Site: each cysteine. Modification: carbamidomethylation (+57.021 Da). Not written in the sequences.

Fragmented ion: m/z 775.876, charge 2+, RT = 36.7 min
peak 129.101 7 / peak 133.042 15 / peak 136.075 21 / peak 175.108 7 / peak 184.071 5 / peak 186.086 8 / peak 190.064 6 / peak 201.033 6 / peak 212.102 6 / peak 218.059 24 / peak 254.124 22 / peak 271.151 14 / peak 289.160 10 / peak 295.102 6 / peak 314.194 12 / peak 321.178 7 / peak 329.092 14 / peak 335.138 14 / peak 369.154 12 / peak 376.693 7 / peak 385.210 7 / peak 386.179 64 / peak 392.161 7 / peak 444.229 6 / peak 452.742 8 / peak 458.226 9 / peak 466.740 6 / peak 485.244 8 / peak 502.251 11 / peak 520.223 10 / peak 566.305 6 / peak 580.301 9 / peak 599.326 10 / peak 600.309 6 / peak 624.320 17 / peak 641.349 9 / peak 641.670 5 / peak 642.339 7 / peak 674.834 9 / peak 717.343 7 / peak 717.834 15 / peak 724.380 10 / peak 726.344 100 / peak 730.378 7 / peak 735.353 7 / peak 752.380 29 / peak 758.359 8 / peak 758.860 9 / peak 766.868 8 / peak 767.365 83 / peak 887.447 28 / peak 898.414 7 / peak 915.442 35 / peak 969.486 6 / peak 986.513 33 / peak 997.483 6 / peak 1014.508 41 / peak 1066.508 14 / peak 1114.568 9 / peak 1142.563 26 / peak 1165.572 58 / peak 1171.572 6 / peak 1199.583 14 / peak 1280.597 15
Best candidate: NRDVRQYVQGCGV - almost certain
Matched intensity: 62%
Bonds covered: 11 of 12
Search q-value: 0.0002
Protein: Lysozyme C (LYZ, P61626)
Order not fixed by the main ion series: N1-R2
Labelled peaks: [(767.365, "precursor-17(2+)"), (386.179, "b3"), (1165.572, "y10"), (1014.508, "b8-17"), (915.442, "b7-17"), (752.380, "b6-17"), (1142.563, "b9-17"), (218.059, "int GC"), (254.124, "b2-17"), (136.075, "immonium Y"), (624.320, "b5-17"), (133.042, "immonium C(cam)"), (1280.597, "y11"), (1199.583, "b10-17"), (1066.508, "y9"), (271.151, "b2"), (335.138, "y3"), (369.154, "b3-17"), (520.223, "y5"), (641.349, "b5"), (458.226, "b7-17(2+)"), (580.301, "b9(2+)"), (485.244, "b4"), (766.868, "precursor-18(2+)"), (186.086, "int QG"), (175.108, "y2"), (717.343, "b12(2+)"), (385.210, "b6(2+)"), (376.693, "b6-17(2+)"), (392.161, "y4"), (190.064, "int GC-28"), (600.309, "b10-17(2+)"), (466.740, "b7(2+)")]

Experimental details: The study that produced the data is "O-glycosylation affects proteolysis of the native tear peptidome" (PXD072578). The sample was obtained from Homo sapiens. The sample: material: tear fluid; extract: endogenous peptides (10 kDa filtrate). No protease step here; the peptides were measured undigested. The spectra come from Orbitrap Eclipse, and fragmentation was by HCD.